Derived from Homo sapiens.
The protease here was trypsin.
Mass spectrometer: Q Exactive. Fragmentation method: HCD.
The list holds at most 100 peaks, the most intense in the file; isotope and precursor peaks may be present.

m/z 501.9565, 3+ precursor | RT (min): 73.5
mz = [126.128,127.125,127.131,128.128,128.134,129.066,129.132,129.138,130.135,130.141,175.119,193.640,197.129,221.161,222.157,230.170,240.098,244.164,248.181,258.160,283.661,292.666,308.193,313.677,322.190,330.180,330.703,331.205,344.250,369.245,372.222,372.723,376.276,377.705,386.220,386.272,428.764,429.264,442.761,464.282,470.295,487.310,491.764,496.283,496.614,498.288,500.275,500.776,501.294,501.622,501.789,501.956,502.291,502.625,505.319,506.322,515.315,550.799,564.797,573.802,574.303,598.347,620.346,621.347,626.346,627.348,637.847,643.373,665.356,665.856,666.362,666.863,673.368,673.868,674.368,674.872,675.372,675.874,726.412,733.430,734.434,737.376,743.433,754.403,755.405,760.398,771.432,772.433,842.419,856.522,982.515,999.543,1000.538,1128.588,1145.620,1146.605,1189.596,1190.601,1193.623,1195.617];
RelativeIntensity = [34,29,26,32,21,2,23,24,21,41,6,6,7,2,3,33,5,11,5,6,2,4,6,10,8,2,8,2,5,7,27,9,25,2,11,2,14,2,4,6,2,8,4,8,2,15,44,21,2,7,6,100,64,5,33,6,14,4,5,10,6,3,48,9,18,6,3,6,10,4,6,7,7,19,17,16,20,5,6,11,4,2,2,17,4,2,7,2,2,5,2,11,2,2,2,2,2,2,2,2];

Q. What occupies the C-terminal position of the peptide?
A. K, lysine.

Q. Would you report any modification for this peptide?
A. Yes, the following: a TMT 6/10/11-plex tag on the N-terminus and a TMT 6/10/11-plex tag on K8.

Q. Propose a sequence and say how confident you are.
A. (+229.16)-REQQIDEK(+229.16) 0.99

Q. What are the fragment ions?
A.
126.128 reporter
127.125 reporter
127.131 reporter
128.128 reporter
128.134 reporter
129.132 reporter
129.138 reporter
130.135 reporter
130.141 reporter
193.640 b1^2+
230.170 tag ion
258.160 b2^2+
313.677 b3-NH3^2+
322.190 b3^2+
376.276 y1
377.705 b4-NH3^2+
386.220 b4^2+
386.272 b1
442.761 b5^2+
487.310 y2-H2O
491.764 b6-NH3^2+
496.283 prec-NH3^3+
496.614 prec-NH3^3+ isotope
498.288 b2-NH3
500.275 b6^2+
500.776 b6^2+ isotope
501.956 prec^3+
502.291 prec^3+ isotope
502.625 prec^3+ 2nd isotope
505.319 y2
506.322 y2 isotope
515.315 b2
550.799 y7-H2O^2+
564.797 b7^2+
620.346 y3
621.347 y3 isotope
626.346 b3-NH3
627.348 b3-NH3 isotope
643.373 b3
733.430 y4
734.434 y4 isotope
743.433 a4
754.403 b4-NH3
755.405 b4-NH3 isotope
771.432 b4
772.433 b4 isotope
982.515 b6-NH3
999.543 b6
1000.538 b6 isotope
1128.588 b7

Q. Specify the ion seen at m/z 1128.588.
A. m/z 1128.588 is b7: the first 7 residues (REQQIDE), charge 1+.

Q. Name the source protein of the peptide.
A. Rabenosyn-5 (RBSN, Q9H1K0), residues 262 to 269.

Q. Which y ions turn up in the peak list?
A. y1, y2, y3 and y4.

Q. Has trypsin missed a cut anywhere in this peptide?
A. The sequence shows 1: after R1.